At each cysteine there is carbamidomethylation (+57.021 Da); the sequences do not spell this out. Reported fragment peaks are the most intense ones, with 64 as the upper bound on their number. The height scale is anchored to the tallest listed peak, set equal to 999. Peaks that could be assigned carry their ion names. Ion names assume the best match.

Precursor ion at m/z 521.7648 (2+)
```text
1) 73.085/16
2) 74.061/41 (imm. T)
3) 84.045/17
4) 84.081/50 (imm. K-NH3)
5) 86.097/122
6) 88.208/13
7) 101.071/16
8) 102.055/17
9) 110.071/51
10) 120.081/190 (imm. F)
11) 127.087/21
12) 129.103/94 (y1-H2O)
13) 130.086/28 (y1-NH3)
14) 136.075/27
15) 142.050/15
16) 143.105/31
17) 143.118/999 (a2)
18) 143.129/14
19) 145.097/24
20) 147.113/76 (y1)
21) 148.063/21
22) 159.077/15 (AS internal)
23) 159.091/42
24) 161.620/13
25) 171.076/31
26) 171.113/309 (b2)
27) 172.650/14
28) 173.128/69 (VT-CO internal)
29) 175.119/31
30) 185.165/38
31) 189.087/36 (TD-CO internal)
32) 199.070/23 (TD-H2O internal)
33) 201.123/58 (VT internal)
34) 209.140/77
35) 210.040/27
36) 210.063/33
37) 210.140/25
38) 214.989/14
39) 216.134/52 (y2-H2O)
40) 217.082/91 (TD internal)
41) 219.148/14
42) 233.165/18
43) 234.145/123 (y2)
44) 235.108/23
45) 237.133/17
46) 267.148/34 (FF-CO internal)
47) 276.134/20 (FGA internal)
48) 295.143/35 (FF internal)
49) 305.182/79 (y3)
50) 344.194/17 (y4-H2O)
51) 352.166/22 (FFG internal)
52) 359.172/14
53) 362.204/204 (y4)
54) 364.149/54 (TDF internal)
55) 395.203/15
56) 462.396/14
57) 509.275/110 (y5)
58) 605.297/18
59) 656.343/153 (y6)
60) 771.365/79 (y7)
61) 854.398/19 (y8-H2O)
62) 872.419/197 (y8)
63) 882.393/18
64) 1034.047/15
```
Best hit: AVTDFFGASK
Estimated confidence: firm, 99%
Next best: -
Chemical formula: C48H71N11O15
Matched intensity: 78%
Bonds covered: 8 of 9
Source protein: DNA topoisomerase 2 top-2 (top-2, Q23670)
Position in protein: 1452-1461
Observed mass: 1041.515 Da
Stretches of unproven order: A1-V2

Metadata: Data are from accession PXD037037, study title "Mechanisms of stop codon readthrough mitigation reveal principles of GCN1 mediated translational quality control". The study covers Caenorhabditis elegans and Homo sapiens. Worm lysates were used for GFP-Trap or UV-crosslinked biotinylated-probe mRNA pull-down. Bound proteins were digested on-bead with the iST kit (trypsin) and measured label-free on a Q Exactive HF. Digested with trypsin. Peptides were fragmented with HCD and the spectra were recorded on Q Exactive HF.